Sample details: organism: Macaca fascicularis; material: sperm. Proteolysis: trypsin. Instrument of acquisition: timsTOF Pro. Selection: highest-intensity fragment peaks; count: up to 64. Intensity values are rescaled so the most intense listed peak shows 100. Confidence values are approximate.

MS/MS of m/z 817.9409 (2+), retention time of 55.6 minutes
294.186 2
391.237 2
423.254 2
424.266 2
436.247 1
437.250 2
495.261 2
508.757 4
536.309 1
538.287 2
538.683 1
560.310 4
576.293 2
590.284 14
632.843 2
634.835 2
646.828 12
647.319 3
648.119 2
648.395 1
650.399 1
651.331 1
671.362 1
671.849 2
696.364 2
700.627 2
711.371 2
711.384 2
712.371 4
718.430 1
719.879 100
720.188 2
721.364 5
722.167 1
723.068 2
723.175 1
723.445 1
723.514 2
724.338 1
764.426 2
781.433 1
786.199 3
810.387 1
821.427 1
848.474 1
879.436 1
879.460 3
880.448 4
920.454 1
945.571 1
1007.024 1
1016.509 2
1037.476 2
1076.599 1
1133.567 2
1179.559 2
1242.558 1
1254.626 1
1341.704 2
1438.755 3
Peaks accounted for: no assignments
Top candidate: unknown